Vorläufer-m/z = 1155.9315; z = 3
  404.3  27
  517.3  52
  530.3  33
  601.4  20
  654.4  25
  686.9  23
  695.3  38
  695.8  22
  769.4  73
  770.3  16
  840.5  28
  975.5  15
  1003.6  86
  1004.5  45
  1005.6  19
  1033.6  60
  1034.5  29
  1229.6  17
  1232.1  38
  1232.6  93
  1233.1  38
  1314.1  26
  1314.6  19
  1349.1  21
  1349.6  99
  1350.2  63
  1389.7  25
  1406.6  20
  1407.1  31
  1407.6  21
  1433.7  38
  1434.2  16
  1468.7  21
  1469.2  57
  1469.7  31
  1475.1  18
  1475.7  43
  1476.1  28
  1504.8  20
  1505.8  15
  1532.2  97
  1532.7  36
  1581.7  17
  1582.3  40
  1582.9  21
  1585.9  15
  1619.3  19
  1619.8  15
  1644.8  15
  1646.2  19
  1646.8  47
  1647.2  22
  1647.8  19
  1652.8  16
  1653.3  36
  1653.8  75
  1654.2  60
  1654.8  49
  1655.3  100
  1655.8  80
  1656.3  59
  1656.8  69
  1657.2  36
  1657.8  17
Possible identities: {"(+304.21)-VLHDAYPELNEASAFDQIDK(+304.21)APEER": "very high"}
Chemical formula: C141[13C]14H239N35[15N]4O50; Error: +0.5 ppm; Bonds covered: 15 of 24; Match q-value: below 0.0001; Source protein: Elongation factor Tu (tuf, A0A291QDM5); Position in protein: 35-59; Protein's organism: Streptomyces formicae; Precursor neutral mass: 3464.773 Da
Peak labels: 404.3 -> b1 | 517.3 -> b2 | 530.3 -> y4 | 601.4 -> y5 | 654.4 -> b3 | 695.3 -> y9^2 | 769.4 -> b4 | 770.3 -> b4 M+1 | 840.5 -> b5 | 975.5 -> a6 | 1003.6 -> b6 | 1004.5 -> b6 M+1 | 1033.6 -> y6 | 1034.5 -> y6 M+1 | 1229.6 -> b8 | 1232.6 -> y19^2 | 1314.1 -> y20^2 | 1349.6 -> y21^2 | 1389.7 -> y9 | 1407.1 -> y22^2 | 1433.7 -> b20^2 | 1469.2 -> b21^2 | 1475.7 -> y23^2 | 1504.8 -> y10 | 1505.8 -> y10 M+1 | 1532.2 -> y24^2 | 1582.3 -> b23^2 | 1585.9 -> b11 | 1646.8 -> b24^2

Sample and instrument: The biological material was derived from Streptomyces formicae. The study examines how the formicamycin biosynthetic gene cluster in Streptomyces formicae is regulated by its pathway-specific regulators, including the redox-sensitive MarR-family repressor ForJ. Whole-cell proteomics compared wild type with a forJ deletion mutant grown on solid medium, using TMT16plex multiplexing with high-pH reversed-phase fractionation. Sample details: material: whole-cell biomass; medium: SFM agar; time: 5 days growth. Digestion of the proteins employed trypsin. Which instrument and fragmentation? Orbitrap Eclipse and CID. Fragment masses are of low resolution, good to about 0.5 m/z.